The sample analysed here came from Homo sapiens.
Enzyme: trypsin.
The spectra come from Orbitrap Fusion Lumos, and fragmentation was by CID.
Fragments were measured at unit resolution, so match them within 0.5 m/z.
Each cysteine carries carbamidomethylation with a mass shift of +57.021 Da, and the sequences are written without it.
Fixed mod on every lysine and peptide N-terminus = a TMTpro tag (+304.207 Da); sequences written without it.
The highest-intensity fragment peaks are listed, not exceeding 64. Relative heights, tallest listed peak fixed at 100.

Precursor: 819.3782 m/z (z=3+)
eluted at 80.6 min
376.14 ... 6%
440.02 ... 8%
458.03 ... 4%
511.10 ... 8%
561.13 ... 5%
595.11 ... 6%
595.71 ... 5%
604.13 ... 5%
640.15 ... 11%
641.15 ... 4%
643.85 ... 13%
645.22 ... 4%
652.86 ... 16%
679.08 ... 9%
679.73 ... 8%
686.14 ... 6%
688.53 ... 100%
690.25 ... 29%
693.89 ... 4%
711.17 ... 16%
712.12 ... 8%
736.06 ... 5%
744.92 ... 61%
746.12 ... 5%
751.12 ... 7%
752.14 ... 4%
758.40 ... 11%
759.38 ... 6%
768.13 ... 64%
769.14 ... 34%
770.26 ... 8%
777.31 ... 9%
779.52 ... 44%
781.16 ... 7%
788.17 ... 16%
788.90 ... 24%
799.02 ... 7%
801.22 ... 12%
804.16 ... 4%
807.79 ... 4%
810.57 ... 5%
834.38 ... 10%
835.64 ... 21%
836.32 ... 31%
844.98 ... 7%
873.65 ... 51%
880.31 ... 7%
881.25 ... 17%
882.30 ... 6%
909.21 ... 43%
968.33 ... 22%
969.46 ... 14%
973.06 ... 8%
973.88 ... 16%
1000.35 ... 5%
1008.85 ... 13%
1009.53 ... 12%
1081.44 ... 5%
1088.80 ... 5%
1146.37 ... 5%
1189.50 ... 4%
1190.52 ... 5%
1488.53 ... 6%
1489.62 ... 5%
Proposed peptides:
1. AGGAESGPEEDALSLGAEACNF (confidence 99%)
PTMs: only the fixed ones; Chemical formula: C96[13C]7H159N25[15N]2O40S; Monoisotopic mass: 2455.1134 Da; Mass error: -0.3 ppm; Intensity explained: 78%; Bond coverage: 15 of 21; Protein: Synaptopodin 2-like protein (SYNPO2L, Q9H987); Species: Homo sapiens; Precursor neutral mass: 2455.113 Da; Peptide ends: one end was not made by the enzyme
Assignments: [(376.14, "b1"), (440.02, "y3"), (511.10, "y4"), (561.13, "b4"), (640.15, "y5"), (641.15, "y5 iso1"), (643.85, "b11-H2O(2+)"), (652.86, "b11(2+)"), (679.73, "b12-H2O(2+) or b12-NH3(2+)"), (688.53, "b12(2+)"), (690.25, "b5"), (711.17, "y6"), (712.12, "y6 iso1"), (744.92, "b13(2+)"), (751.12, "y7-NH3"), (752.14, "y7-NH3 iso1"), (768.13, "y7"), (769.14, "y7 iso1"), (777.31, "b6"), (779.52, "b14-H2O(2+)"), (788.17, "b14(2+)"), (834.38, "b7"), (836.32, "b15-H2O(2+)"), (844.98, "b15(2+)"), (873.65, "b16(2+)"), (881.25, "y8"), (882.30, "y8 iso1"), (909.21, "b17(2+)"), (968.33, "y9"), (969.46, "y9 iso1"), (973.88, "b18(2+)"), (1008.85, "b19(2+)"), (1081.44, "y10"), (1189.50, "b10"), (1488.53, "b13"), (1489.62, "b13 iso1")]